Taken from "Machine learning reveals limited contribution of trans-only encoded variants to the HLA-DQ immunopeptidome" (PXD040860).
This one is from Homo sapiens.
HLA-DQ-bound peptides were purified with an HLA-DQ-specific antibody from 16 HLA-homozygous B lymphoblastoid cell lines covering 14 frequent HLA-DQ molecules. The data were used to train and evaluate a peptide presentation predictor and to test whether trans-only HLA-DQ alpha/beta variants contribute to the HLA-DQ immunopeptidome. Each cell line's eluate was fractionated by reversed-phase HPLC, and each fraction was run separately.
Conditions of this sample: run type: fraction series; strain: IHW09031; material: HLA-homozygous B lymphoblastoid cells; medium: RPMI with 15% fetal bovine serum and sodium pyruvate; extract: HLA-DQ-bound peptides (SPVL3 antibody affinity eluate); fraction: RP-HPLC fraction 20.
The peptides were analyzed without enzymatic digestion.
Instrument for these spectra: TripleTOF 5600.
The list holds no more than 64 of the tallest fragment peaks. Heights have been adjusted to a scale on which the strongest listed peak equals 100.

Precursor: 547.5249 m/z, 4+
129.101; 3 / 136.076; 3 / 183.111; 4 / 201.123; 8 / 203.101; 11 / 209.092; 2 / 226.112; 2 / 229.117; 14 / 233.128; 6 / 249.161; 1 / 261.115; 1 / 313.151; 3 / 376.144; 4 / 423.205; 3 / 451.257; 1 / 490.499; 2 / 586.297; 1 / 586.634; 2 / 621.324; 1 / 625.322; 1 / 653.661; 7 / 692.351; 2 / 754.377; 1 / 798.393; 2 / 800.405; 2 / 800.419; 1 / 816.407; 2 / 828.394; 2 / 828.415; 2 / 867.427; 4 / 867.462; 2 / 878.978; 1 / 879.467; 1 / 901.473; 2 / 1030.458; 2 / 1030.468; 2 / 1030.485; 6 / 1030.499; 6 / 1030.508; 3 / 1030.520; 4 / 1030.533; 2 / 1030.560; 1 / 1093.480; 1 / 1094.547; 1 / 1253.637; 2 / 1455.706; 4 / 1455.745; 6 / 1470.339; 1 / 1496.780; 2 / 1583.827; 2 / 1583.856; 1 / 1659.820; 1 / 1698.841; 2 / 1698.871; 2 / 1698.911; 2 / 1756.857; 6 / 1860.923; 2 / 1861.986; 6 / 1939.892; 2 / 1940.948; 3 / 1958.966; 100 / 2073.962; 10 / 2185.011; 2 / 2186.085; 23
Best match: IDPYDKPNTIYIERHEPS
Probability: 99%
Lower-ranked matches: n/a
PTMs: none; Molecular formula: C98H147N25O32; Mass error: +2.8 ppm; Bonds covered: 11 of 17; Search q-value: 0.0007; Protein match: Sortilin-related receptor (SORL1, Q92673); Taxon: Homo sapiens; Measured neutral mass: 2186.070 Da
Identified fragments:
ion	m/z
immonium Y	136.076
a2	201.123
y2	203.101
b2	229.117
y5++	313.151
int. DPY	376.144
int. ERH	423.205
y16++++	490.499
y15+++	621.324
y5	625.322
y16+++	653.661
y6	754.377
y7	867.427
y8	1030.499
y12	1455.706
y13	1583.827
y14	1698.841
y16-H2O	1940.948
y16	1958.966
y17	2073.962